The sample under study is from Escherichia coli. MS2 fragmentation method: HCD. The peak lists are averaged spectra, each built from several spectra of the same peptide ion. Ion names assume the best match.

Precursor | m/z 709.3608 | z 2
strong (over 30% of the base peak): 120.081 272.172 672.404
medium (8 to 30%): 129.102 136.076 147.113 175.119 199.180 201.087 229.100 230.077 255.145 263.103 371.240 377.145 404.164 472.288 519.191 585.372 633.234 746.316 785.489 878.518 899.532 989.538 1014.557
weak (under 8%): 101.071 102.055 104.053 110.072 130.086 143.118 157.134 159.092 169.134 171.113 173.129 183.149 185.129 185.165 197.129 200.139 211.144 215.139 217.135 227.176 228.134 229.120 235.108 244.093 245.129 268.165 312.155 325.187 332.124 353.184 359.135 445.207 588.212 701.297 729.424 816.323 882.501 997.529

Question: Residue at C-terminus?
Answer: R = arginine.

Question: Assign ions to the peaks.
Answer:
175.119,y1 +R
272.172,y2 +P
371.240,y3 +V
472.288,y4 +T
585.372,y5 +L
672.404,y6 +S
785.489,y7 +I
899.532,y8 +N
1014.557,y9 +D
404.164,b3 +C(+39.99)IF
519.191,b4 +D
633.234,b5 +N
746.316,b6 +I
255.145,y2-17
882.501,y8-17
997.529,y9-17
816.323,b7-17
229.100,a2
169.134,internal-VP-28
197.129,internal-VP
200.139,internal-NI-28
215.139,internal-LT
228.134,internal-NI
230.077,internal-DN
235.108,internal-FD-28
263.103,internal-FD
377.145,internal-FDN
120.081,imm(F)

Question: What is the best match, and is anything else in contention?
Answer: {"C(+39.99)IFDNISLTVPR": 0.99}